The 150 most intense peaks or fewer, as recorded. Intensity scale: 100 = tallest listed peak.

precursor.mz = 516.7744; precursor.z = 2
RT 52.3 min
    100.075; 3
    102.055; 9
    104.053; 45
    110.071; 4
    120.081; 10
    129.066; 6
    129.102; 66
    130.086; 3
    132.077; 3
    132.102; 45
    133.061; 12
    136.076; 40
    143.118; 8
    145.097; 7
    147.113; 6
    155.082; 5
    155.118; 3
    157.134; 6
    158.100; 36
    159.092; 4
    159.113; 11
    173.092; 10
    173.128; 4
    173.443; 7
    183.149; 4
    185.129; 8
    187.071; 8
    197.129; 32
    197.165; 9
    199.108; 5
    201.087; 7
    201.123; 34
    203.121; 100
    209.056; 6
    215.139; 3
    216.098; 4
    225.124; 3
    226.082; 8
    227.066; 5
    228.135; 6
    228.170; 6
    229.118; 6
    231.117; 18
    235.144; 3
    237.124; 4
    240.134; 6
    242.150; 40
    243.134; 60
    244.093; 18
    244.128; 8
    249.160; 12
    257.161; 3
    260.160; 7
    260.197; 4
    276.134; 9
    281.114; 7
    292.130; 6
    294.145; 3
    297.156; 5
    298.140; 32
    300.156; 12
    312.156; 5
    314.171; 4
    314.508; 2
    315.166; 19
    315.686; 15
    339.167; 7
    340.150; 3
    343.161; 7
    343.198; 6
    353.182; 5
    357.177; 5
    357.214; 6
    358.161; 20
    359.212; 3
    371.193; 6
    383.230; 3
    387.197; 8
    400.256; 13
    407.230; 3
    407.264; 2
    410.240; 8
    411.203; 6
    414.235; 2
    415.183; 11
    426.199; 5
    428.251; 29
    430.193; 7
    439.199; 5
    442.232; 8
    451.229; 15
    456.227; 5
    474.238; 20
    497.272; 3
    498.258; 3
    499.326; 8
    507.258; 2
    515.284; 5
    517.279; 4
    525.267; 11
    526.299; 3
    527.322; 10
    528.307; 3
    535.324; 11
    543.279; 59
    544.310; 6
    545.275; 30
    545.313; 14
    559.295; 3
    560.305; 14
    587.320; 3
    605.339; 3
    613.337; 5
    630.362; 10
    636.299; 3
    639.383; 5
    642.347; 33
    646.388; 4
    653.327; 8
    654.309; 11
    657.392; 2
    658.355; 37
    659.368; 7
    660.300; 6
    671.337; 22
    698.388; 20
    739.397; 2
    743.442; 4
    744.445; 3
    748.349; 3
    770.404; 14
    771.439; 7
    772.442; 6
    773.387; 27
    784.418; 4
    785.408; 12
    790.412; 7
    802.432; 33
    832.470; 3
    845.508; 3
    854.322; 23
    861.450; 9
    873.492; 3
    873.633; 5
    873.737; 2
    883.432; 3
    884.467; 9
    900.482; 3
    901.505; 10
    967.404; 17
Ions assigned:
132.10	y1
260.16	y2
802.43	y7
901.51	y8
231.12	b2
359.21	b3
474.24	b4
545.28	b5
658.36	b6
773.39	b7
387.20	b7 2+
451.23	b8 2+
242.15	y2-H2O
243.13	y2-NH3
357.18	y3-H2O
358.16	y3-NH3
784.42	y7-H2O
785.41	y7-NH3
884.47	y8-NH3
456.23	b4-H2O
883.43	b8-H2O
203.12	a2
517.28	a5
630.36	a6
300.16	internal DAL
315.17	internal KDA
343.20	internal VKD
414.24	internal VKDA
415.18	internal DALD
428.25	internal KDAL
104.05	imm M
Hits:
  MVKDALDQL (confidence 99%)
PTMs: none
Error: +2.0 ppm
Explained intensity: 38%
Bond coverage: 8 of 8
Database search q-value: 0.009
From protein: Cilia- and flagella-associated protein 298 (CFAP298, P57076)
Protein positions: 138-146
Organism: Homo sapiens
Residues the ladder does not order: none

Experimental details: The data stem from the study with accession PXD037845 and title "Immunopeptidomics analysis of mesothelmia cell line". Sample: Homo sapiens. No protease was added before measurement. The mass spectrometer used for acquisition was Orbitrap Fusion.